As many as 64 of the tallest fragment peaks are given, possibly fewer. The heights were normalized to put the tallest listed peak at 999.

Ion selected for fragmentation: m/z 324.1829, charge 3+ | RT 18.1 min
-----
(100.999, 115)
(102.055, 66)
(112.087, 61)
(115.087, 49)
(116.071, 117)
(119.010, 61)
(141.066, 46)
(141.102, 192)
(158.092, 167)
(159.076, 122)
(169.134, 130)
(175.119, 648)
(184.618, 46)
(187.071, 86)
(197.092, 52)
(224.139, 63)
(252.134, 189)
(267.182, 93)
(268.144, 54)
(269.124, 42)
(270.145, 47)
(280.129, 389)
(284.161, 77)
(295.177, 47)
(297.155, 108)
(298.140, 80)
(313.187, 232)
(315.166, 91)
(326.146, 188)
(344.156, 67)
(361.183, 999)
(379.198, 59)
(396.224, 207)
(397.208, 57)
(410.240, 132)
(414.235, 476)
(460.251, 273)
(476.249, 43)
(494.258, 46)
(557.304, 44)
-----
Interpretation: [Carbamidomethyl]-EKVPVGER (confidence 0.65) / EK[Carbamidomethyl]VPVGER (confidence 0.15) / E[Carbamidomethyl]KVPVGER (confidence 0.10)
Species: Equus caballus
Assignments (first sequence):
- 361.183: y3
- 175.119: y1
- 414.235: b3
- 460.251: y4
- 396.224: b3-H2O
- 158.092: y1-NH3
- 159.076: a1
- 297.155: b2-H2O
- 315.166: b2
- 187.071: b1
- 298.140: b2-NH3
- 344.156: y3-NH3
- 102.055: imm(E)
- 112.087: imm(R-NH3)
- 397.208: b3-NH3
- 494.258: b4-NH3
- 557.304: y5

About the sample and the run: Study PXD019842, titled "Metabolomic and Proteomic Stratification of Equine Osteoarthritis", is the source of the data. The sample was taken from Equus caballus. Conditions of this sample: material: synovial fluid; extract: native (no depletion). The sample was digested using trypsin. Spectrometer: Q Exactive.